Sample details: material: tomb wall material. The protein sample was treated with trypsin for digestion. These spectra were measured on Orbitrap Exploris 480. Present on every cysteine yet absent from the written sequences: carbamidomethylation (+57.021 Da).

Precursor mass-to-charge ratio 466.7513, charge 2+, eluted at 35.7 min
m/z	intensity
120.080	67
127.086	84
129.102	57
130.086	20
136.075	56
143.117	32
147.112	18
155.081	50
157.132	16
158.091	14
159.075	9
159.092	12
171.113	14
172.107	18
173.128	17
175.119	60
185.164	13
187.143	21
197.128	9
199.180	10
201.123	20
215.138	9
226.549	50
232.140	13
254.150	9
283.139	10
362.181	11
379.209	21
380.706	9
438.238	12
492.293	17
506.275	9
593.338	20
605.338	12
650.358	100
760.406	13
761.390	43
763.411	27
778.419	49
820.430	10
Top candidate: GPQGTLFGR
Chance of being right: 99%
Chemical formula: C41H65N13O12
Monoisotopic mass: 931.4876 Da
Precursor mass error: +0.5 ppm
Matched intensity: 60%
Peak assignments:
120.080 → F immonium
127.086 → a2
155.081 → b2
158.091 → y1-NH3
159.075 → internal-GT
175.119 → y1
187.143 → internal-TL-CO
197.128 → internal-TL-H2O
215.138 → internal-TL
232.140 → y2
283.139 → b3
362.181 → y3-NH3
379.209 → y3
380.706 → y7-H2O 2+
438.238 → y8 2+
492.293 → y4
593.338 → y5
650.358 → y6
760.406 → y7-H2O
761.390 → y7-NH3
778.419 → y7